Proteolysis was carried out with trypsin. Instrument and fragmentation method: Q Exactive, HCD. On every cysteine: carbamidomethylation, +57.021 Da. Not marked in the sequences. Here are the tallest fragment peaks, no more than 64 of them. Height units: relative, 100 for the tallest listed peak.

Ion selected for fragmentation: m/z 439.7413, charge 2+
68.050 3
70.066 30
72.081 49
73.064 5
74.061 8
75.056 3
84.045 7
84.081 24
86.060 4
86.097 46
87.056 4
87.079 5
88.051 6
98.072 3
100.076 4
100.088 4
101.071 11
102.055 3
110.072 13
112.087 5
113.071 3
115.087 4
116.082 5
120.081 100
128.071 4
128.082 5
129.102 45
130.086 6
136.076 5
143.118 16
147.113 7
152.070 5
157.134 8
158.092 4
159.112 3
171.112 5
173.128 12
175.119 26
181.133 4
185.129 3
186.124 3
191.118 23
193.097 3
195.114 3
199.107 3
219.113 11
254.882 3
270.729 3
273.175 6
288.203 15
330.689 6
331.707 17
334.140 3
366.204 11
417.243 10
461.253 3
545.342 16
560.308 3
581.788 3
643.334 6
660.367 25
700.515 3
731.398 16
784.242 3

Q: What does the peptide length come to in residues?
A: Its length is 7 residues.

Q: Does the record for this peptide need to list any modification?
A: No modification to report.

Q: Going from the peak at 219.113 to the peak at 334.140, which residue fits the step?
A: The residue mass of aspartate (D) is 115.027, which matches the gap of 115.027.

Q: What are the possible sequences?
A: FADKELR, probability 99%

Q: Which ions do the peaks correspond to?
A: {"Imm-E-H2O": 84.045, "Imm-K-NH3": 84.081, "Imm-L/I": 86.097, "Imm-E": 102.055, "Imm-R-NH3": 112.087, "Imm-F": 120.081, "y1-NH3+": 158.092, "y1+": 175.119, "a2+": 191.118, "b2+": 219.113, "y4++": 273.175, "y2+": 288.203, "y5++": 330.689, "b3+": 334.140, "y6++": 366.204, "y3+": 417.243, "y4+": 545.342, "y5-NH3+": 643.334, "y5+": 660.367, "y6+": 731.398}

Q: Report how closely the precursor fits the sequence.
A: Calc. m/z 439.7402, error +2.6 ppm.

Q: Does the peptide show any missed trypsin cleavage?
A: 1 in total, after K4.

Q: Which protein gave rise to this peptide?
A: Large ribosomal subunit protein uL4 (rplD, E6MHM5, Pseudoramibacter alactolyticus), residues 118 to 124.